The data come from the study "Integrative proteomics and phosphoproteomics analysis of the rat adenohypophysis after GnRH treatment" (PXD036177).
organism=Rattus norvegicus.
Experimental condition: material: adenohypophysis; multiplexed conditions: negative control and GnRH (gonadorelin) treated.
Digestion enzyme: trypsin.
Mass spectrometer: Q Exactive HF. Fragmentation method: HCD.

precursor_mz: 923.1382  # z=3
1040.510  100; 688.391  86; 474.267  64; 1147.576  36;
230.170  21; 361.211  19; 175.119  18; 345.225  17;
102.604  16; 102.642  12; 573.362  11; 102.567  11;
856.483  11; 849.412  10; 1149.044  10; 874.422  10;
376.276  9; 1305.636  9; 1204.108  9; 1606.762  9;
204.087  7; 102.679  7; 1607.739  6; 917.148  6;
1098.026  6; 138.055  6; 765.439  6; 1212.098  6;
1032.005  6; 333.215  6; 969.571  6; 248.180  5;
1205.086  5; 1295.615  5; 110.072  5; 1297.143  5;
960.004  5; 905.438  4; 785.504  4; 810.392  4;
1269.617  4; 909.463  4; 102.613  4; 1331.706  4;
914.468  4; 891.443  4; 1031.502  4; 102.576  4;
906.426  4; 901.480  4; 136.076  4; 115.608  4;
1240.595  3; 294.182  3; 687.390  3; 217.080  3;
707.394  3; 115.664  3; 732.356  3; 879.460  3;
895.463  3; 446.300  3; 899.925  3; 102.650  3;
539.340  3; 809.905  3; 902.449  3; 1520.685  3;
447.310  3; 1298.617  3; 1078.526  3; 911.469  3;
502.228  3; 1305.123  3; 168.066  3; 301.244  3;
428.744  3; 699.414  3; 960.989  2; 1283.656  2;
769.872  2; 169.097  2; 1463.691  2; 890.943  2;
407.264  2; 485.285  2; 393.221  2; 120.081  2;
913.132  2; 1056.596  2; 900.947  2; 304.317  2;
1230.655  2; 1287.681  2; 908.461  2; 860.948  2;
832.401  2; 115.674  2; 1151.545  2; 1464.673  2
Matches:
1) [TMT6plex]-MIVDPAISSSGPAGSYRPYDEGLR	0.99
Mods: a TMT 6/10/11-plex tag on the N-terminus; Error: +2.8 ppm; Matched intensity: 64%; Backbone bonds with an ion: 13 of 23; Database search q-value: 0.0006; Observed mass: 2766.393 Da
Ion assignments:
136.076  Imm-Y
169.097  internal PA
175.119  y1
230.170  tag ion
333.215  a1
345.225  y3
361.211  b1
446.300  a2
474.267  y4
573.362  b3
688.391  b4
732.356  y13-NH3²⁺
849.412  y7
856.483  b6
899.925  y17²⁺
960.004  b17²⁺
969.571  b7
1031.502  y20-H2O²⁺
1032.005  y20-NH3²⁺
1040.510  y20²⁺
1056.596  b8
1098.026  y21²⁺
1147.576  b20²⁺
1151.545  y9-NH3
1204.108  y23²⁺
1212.098  b21²⁺
1230.655  b10
1240.595  b22²⁺
1287.681  b11
1295.615  y11-NH3
1297.143  b23²⁺
1463.691  y13-NH3
1606.762  y15-H2O
1607.739  y15-NH3